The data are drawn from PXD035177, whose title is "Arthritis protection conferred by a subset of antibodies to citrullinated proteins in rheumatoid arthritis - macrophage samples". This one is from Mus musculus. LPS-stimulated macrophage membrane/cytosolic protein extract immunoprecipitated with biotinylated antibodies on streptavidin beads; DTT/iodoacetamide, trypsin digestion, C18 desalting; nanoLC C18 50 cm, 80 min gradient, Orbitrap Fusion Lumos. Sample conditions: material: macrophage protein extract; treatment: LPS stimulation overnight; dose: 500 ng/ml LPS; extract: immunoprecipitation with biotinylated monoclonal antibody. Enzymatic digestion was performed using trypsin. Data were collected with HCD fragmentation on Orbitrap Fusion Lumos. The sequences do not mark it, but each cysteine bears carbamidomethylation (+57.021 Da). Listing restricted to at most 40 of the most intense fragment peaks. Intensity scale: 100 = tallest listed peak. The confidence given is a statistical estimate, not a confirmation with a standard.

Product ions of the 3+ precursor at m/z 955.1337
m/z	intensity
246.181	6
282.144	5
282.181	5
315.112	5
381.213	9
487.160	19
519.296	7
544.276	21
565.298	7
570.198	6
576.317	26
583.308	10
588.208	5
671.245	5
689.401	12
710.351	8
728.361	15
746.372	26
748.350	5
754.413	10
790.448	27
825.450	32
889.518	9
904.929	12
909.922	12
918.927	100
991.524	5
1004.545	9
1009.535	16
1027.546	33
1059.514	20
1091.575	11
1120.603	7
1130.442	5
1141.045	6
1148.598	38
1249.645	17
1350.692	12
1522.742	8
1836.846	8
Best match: TTPPSVYPLAPGCGDTTGSS[+27.9949]VTLGCLVK
Probability: 85%
Other possibilities: none in contention
Mods: formylation on S20
Explained intensity: 84%
Bonds covered: 15 of 27
Residues the ladder does not order: T1-V6, P8-A10, P11-C13, G14-D15, C25-L26, V27-K28
Fragment matches: 918.927 [y18++], 1148.598 [y11], 1027.546 [b10], 790.448 [y7], 746.372 [b7], 576.317 [y5], 544.276 [internal-PPSVY], 1059.514 [y21++], 487.160 [internal-PGCGD], 1249.645 [y12], 1009.535 [b10-H2O], 728.361 [b7-H2O], 909.922 [y18-H2O++], 689.401 [y6], 1350.692 [y13], 1091.575 [y10], 583.308 [b6], 381.213 [internal-PPSV], 1004.545 [y9], 889.518 [y8], 1836.846 [y18], 1522.742 [y15], 565.298 [b6-H2O], 519.296 [y4], 1141.045 [y22++], 246.181 [y2], 588.208 [internal-PGCGDT], 282.144 [b3-H2O], 315.112 [internal-PGC], 282.181 [internal-PLA]